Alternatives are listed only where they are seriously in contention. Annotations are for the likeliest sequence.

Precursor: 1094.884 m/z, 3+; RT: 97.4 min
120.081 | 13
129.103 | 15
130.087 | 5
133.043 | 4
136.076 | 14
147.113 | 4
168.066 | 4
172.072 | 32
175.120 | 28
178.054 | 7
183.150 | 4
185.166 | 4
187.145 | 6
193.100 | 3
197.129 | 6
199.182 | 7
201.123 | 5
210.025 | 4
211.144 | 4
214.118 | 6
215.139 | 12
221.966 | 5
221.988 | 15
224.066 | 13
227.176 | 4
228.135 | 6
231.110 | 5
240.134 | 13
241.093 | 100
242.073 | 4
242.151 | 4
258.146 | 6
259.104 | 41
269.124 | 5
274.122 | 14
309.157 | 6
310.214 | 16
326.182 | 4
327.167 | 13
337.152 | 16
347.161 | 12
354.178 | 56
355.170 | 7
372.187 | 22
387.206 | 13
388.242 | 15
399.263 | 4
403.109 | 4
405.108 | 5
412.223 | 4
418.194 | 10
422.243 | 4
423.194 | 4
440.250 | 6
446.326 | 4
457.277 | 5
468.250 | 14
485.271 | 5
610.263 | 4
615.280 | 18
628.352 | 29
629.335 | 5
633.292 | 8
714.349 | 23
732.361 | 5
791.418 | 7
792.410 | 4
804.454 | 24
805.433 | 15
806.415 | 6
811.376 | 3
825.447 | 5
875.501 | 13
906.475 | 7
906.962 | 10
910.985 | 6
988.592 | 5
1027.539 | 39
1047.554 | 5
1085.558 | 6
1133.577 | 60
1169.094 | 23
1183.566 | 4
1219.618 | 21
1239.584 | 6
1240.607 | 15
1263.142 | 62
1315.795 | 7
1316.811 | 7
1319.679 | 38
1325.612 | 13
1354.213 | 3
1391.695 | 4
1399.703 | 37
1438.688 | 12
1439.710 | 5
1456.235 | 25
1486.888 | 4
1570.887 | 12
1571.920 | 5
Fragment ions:
| m/z | ion |
|---|---|
| 175.120 | y1 +R |
| 388.242 | y3 +GR |
| 906.475 | y17++ |
| 1027.539 | y19++ +LE |
| 1133.577 | y21++ +PD |
| 1169.094 | y22++ +A |
| 1219.618 | y23++ +T |
| 1263.142 | y24++ +S |
| 1319.679 | y25++ +L |
| 1399.703 | y26++ +C[+57.0215] |
| 1456.235 | y27++ +L |
| 172.072 | b2 +NG |
| 259.104 | b3 +S |
| 372.187 | b4 +I |
| 485.271 | b5 +L |
| 1240.607 | y12-NH3 |
| 241.093 | b3-H2O |
| 354.178 | b4-H2O |
| 468.250 | b5-NH3 |
| 231.110 | a3 |
| 457.277 | a5 |
| 199.182 | int. IL-CO |
| 201.123 | int. SI |
| 227.176 | int. IL |
| 228.135 | int. LGG |
| 240.134 | int. GSI-H2O |
| 242.151 | int. QL |
| 258.146 | int. GSI |
| 274.122 | int. LC[+57.0215] |
| 387.206 | int. ILC[+57.0215] |
| 133.043 | imm. C(cam) |
Plausible peptides:
#1 NGSILC[+57.0215]LSTAPDLEAEQLLGGLQSNSPEGRR (confidence 90%)
Modifications: carbamidomethylation on C6; Chemical formula: C136H228N42O50S; Monoisotopic mass: 3281.6310 Da; Intensity explained: 57%

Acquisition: The sample was sourced from Homo sapiens. The sample: material: colon tissue; method: LC-MS/MS, Q Exactive HF. For digestion, trypsin was used. Fragmentation mode: HCD.